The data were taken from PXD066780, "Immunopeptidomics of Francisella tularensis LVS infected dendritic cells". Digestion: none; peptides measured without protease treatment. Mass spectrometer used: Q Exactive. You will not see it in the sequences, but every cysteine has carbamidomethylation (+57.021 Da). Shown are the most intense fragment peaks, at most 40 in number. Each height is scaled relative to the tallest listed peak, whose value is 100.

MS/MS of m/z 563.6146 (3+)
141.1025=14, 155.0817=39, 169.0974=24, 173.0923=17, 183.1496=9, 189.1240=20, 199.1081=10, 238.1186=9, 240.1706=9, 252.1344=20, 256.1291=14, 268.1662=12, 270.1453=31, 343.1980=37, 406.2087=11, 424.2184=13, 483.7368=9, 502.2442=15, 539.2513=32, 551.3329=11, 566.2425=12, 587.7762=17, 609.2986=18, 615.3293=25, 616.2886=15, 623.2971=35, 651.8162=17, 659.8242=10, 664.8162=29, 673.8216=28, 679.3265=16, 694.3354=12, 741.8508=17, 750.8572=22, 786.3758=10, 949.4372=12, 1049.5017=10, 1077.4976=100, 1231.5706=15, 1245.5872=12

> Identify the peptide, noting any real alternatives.
DKQREEYQPATPGLG
Match confidence: 99%
Alternative assignments: none found

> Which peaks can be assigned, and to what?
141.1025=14 [int. PA-CO], 155.0817=39 [int. PG], 169.0974=24 [int. PA], 173.0923=17 [int. AT], 183.1496=9 [?], 189.1240=20 [y2], 199.1081=10 [int. TP], 238.1186=9 [int. TPG-H2O], 240.1706=9 [?], 252.1344=20 [int. PAT-H2O], 256.1291=14 [int. TPG], 268.1662=12 [int. PGL], 270.1453=31 [int. PAT], 343.1980=37 [y4], 406.2087=11 [?], 424.2184=13 [int. PATPG], 483.7368=9 [?], 502.2442=15 [?], 539.2513=32 [b8^2+], 551.3329=11 [?], 566.2425=12 [?], 587.7762=17 [b9^2+], 609.2986=18 [?], 615.3293=25 [?], 616.2886=15 [?], 623.2971=35 [b10^2+], 651.8162=17 [?], 659.8242=10 [?], 664.8162=29 [b11-H2O^2+], 673.8216=28 [b11^2+], 679.3265=16 [?], 694.3354=12 [?], 741.8508=17 [b13-H2O^2+], 750.8572=22 [b13^2+], 786.3758=10 [b6], 949.4372=12 [b7], 1049.5017=10 [a8], 1077.4976=100 [b8], 1231.5706=15 [?], 1245.5872=12 [b10]

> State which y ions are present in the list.
y2 and y4.

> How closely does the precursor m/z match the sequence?
Theoretical m/z = 563.6128, thus error = +3.2 ppm.

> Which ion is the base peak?
m/z 1077.4976 is identified as b8, representing the first 8 residues (DKQREEYQ), charge 1+.